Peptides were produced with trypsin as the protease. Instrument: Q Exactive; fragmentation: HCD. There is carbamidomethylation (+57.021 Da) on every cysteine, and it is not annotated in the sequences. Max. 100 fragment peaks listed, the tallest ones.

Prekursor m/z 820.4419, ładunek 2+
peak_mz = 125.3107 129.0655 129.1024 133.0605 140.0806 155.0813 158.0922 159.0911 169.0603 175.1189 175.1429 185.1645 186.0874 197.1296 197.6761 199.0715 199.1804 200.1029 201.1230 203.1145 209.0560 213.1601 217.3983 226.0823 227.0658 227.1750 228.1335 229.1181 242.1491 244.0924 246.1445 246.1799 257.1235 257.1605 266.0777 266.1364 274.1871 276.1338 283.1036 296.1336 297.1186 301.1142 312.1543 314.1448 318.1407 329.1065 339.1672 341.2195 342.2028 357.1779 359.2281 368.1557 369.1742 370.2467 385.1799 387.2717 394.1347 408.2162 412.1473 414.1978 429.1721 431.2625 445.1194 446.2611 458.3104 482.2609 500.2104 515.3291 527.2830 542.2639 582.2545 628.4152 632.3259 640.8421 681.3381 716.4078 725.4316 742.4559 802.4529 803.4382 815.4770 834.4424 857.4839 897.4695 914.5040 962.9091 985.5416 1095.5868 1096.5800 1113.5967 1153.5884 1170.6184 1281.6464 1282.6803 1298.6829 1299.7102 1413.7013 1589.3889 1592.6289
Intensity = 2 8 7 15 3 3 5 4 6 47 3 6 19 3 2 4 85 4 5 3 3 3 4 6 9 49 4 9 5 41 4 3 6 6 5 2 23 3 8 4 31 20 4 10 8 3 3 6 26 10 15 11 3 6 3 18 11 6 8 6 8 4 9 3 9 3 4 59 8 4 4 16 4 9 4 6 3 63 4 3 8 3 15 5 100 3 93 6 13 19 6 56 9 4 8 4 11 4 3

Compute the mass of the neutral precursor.
1638.869 Da, i.e. (m/z − 1.00728) × 2.

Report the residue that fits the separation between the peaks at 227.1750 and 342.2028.
The distance between the peaks is 115.0278, which fits the residue mass of aspartate (D), 115.0269.

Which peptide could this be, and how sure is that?
LLDQGQAGDNIGALVR
Estimated confidence: confident, 99%

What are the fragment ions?
  914.5040 y_9
  985.5416 y_10
  199.1804 a_2
  742.4559 y_7
  515.3291 y_5
  1170.6184 y_12
  227.1750 b_2
  175.1189 y_1
  244.0924 int DQ
  342.2028 b_3
  274.1871 y_2
  301.1142 int DQG
  1113.5967 y_11
  186.0874 int QG
  387.2717 y_3
  628.4152 y_6
  857.4839 y_8
  1096.5800 y_11-NH3
  1413.7013 y_14
  314.1448 int QGQ
  357.1779 int LDQ
  1281.6464 y_13-NH3
  229.1181 int LD
  640.8421 y_13-H2O++
  458.3104 y_4
  1298.6829 y_13
  527.2830 b_5
  129.0655 int AG
  429.1721 int DQGQ
  1153.5884 y_12-NH3
  257.1235 int GQA
  414.1978 int LDQG
  341.2195 int GALV
  185.1645 int LV-CO
  257.1605 y_2-NH3
  370.2467 y_3-NH3
  1095.5868 y_11-H2O
  201.1230 int LD-CO
  897.4695 y_9-NH3
  158.0922 y_1-NH3
  242.1491 int IGA
  228.1335 int NI
  200.1029 int QA
  725.4316 y_7-NH3
  213.1601 int LV
  385.1799 int QGQA